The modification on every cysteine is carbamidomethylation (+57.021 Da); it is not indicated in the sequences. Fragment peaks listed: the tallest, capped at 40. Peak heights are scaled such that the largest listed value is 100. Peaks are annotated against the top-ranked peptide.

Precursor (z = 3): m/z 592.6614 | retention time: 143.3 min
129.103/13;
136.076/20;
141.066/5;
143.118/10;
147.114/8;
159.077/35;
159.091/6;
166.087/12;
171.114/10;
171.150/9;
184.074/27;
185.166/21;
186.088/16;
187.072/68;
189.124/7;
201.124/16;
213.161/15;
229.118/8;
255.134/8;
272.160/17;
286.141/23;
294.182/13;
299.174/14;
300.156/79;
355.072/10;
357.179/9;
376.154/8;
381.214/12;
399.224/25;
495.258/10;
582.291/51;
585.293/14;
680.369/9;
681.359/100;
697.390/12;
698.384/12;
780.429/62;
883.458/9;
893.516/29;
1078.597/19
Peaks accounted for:
y1 +K	147.114
y2 +F	294.182
y3 +S	381.214
y4 +N	495.258
y5 +S	582.291
y6 +V	681.359
y7 +V	780.429
y8 +L	893.516
y10 +GQ	1078.597
b2 +DA	187.072
b3 +L	300.156
b4 +V	399.224
b6 +AD	585.293
b7 +L	698.384
b9 +GQ	883.458
y1-H2O	129.103
b7-H2O	680.369
a2	159.077
a3	272.160
internal VA-CO	143.118
internal VA	171.114
internal LV-CO	185.166
internal GQ	186.088
internal DL-CO	201.124
internal LV	213.161
internal DL	229.118
internal VAD	286.141
internal LGQ	299.174
internal ADLG	357.179
Possible sequences:
  DALVADLGQLVVSNSFK (99%)
PTMs: none; Error: +8.9 ppm; Intensity explained: 85%; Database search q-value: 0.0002; Protein: Tudor domain-containing protein (NEMVEDRAFT_v1g246510, A7SP53); Species: Nematostella vectensis; Stretches of unproven order: D1-A2, A5-D6, G8-Q9

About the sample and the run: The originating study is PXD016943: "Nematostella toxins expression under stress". The sample was taken from Nematostella vectensis. Sample conditions: material: whole polyps (3 females pooled); strain: North Carolina population; treatment: control (20 °C, normal conditions). Proteolytic enzyme: trypsin. These are HCD spectra acquired on Q Exactive.